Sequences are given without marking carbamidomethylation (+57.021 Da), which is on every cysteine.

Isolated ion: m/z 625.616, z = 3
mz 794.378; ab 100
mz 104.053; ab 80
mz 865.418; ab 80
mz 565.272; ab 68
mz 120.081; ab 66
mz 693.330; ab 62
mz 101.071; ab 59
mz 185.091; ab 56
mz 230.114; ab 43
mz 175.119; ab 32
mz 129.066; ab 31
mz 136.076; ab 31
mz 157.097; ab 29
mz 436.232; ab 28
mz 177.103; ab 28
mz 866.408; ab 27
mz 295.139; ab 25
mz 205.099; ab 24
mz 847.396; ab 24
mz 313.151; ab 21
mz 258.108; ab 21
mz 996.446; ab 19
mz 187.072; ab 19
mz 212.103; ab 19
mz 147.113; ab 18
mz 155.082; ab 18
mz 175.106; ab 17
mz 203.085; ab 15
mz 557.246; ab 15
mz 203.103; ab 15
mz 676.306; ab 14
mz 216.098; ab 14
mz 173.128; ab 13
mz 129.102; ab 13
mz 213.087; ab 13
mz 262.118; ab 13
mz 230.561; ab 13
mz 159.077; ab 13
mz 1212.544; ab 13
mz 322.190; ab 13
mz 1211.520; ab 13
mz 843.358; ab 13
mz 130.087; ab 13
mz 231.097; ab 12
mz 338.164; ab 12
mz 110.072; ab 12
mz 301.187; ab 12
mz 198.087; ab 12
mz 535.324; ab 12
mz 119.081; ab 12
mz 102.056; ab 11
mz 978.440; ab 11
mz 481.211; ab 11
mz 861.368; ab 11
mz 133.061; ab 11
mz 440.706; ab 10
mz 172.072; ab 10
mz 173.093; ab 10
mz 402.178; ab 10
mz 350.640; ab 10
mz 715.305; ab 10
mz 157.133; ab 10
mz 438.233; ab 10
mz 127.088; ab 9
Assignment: GATTEGFGGTMATQENFR (99%)
Modifications: none
Theoretical neutral mass: 1873.8265 Da
Peptide ends: one end was not made by the enzyme
Order taken from the database: G1-A2, T4-T10
Peak annotations: 175.119 y1, 322.190 y2, 436.232 y3, 565.272 y4, 693.330 y5, 794.378 y6, 865.418 y7, 996.446 y8, 129.066 b2, 230.114 b3, 676.306 y5-NH3, 338.164 y5-H2O^2, 847.396 y7-H2O, 978.440 y8-H2O, 212.103 b3-H2O, 313.151 b4-H2O, 861.368 b10-H2O, 101.071 a2, 155.082 int(AT-H2O), 159.077 int(GT), 173.093 int(AT), 175.106 int(TT-CO), 177.103 int(GF-CO), 185.091 int(TT-H2O), 187.072 int(EG), 198.087 int(GGT-H2O), 203.085 int(MA), 203.103 int(TT), 205.099 int(GF), 213.087 int(TE-H2O), 216.098 int(GGT), 231.097 int(TE), 258.108 int(QE), 262.118 int(NF), 102.056 immonium E, 104.053 immonium M, 120.081 immonium F

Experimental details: The digestion used trypsin. Fragmentation by HCD; spectra measured on Q Exactive HF.